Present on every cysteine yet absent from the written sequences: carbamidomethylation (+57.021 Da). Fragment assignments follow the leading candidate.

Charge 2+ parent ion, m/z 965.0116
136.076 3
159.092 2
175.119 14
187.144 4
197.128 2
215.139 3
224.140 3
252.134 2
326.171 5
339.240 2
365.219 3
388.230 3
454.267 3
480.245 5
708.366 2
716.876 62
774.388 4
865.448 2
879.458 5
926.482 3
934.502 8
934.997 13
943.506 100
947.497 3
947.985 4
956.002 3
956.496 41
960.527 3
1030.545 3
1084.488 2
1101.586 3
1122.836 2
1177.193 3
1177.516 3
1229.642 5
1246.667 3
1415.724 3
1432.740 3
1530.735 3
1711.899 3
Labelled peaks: [(159.09, "imm. W"), (175.12, "y(1)"), (252.13, "b(2)-NH3"), (326.17, "int. PID"), (365.22, "b(3)-NH3"), (480.25, "b(4)-NH3"), (708.37, "y(13)-NH3++"), (716.88, "y(13)++"), (774.39, "y(14)++"), (879.46, "y(16)++"), (943.51, "y(8)-NH3"), (956.00, "prec-H2O++"), (956.50, "prec-NH3++"), (1030.55, "y(9)-NH3"), (1101.59, "y(10)-NH3"), (1229.64, "y(12)-NH3"), (1246.67, "y(12)"), (1415.72, "y(13)-NH3"), (1432.74, "y(13)"), (1530.74, "y(14)-NH3")]
Candidates, best first:
1) K[+43.0058]PIDWGAASPAVQSFRR [25%]
2) [+43.0058]-KPIDWGAASPAVQSFRR [15%]
The site of the modification is ambiguous.
Precursor neutral mass: 1928.009 Da

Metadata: The sample derives from Homo sapiens. The study quantifies dehydroalanine and dehydrobutyrine modifications on human lens proteins as a function of donor age and age-related nuclear cataract. Lenses from donors of different age groups, with or without cataract, were dissected into regions and fractionated by solubility before label-free proteomics. Conditions of this sample: material: lens fiber cells; extract: urea-soluble fraction; lens region: inner nucleus. The peptides come from proteins digested with trypsin. Peptides were fragmented with HCD and the spectra were recorded on Q Exactive.